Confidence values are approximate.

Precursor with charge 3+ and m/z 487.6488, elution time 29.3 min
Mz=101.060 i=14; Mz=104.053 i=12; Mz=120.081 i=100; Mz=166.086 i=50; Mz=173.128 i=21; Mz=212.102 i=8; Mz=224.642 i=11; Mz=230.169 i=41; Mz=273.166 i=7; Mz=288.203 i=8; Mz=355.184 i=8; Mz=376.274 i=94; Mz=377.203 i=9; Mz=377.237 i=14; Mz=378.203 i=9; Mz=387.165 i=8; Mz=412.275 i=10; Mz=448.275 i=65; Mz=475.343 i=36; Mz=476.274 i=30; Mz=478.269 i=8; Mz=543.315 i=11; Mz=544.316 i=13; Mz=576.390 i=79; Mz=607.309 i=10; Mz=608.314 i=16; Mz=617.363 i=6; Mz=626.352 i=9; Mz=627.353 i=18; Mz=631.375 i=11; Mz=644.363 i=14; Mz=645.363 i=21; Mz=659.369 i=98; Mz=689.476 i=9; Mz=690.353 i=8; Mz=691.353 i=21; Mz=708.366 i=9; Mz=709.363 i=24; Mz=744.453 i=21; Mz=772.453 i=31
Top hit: [TMT6plex]-FAPNLITVK[TMT6plex]
Match confidence: high
PTMs: a TMT 6/10/11-plex tag on the N-terminus and a TMT 6/10/11-plex tag on K9; Chemical formula: C64[13C]8H119N13[15N]2O16; Calculated monoisotopic mass: 1459.9168 Da; Error: +5.3 ppm; Explained intensity: 61%; Protein: RNA polymerase II subunit A C-terminal domain phosphatase (CTDP1, A0A8V0Y1D0); Location: 311-319; Neutral mass: 1459.925 Da; Stretches of unproven order: P3-N4
Peak assignments: 376.274 is y1, 475.343 is y2, 576.390 is y3, 689.476 is y4, 377.237 is b1, 448.275 is b2, 659.369 is b4, 772.453 is b5, 631.375 is a4, 744.453 is a5, 212.102 is int(PN), 120.081 is F immonium, 230.169 is intact tag

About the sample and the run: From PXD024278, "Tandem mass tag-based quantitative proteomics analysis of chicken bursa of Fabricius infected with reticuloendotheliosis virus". Species sampled: Gallus gallus. Experimental condition: strain: specific-pathogen-free chicken; material: bursa of Fabricius; fraction: 8. Protease: trypsin. These are HCD spectra acquired on Q Exactive Plus.